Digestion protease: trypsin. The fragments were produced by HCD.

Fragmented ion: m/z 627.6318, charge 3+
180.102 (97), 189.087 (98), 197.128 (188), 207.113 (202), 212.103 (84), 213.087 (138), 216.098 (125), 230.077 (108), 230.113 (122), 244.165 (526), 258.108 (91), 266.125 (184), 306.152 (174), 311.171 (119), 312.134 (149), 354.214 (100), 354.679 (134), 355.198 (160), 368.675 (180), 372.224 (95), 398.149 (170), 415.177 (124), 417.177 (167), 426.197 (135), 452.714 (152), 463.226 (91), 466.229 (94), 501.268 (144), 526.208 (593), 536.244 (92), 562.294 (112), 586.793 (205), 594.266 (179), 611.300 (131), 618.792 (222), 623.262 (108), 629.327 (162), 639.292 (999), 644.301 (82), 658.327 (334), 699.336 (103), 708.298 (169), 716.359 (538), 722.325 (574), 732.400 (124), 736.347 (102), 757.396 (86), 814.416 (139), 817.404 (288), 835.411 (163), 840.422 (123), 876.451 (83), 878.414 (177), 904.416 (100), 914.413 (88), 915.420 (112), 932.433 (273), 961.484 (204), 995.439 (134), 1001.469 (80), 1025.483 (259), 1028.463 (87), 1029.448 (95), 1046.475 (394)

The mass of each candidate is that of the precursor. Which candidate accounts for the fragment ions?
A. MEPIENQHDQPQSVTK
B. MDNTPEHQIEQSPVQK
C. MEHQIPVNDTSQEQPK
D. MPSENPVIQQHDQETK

C fits best. The counts of b and y ions that match are 0 for A, 0 for B, 14 for C and 0 for D.

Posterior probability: 99%
Fragment assignments:
- b5, 639.292
- b4, 526.208
- y6, 716.359
- y2, 244.165
- y9, 1046.475
- y7, 817.404
- y8, 932.433
- int. PV, 197.128
- int. HQ, 266.125
- b6++, 368.675
- b3, 398.149
- b7, 835.411
- y5, 629.327
- y3-NH3, 355.198
- y4, 501.268
- int. PVND, 426.197
- a5, 611.300
- int. SQ, 216.098
- int. PVN, 311.171
- int. ND, 230.077
- y6-NH3, 699.336
- b6, 736.347
- y3-H2O, 354.214
- int. TS, 189.087
- y9-NH3, 1029.448
- y3, 372.224
- b8-H2O++, 466.229
- int. QE, 258.108
- y8-H2O, 914.413
- y9-H2O, 1028.463
Likely interfering peptide: QTFGVGAGQM[+15.9949]SR, charge 2, m/z 627.80; its peaks: b2 230.113, y5 594.266, y7 722.325, y9 878.414, y10 1025.483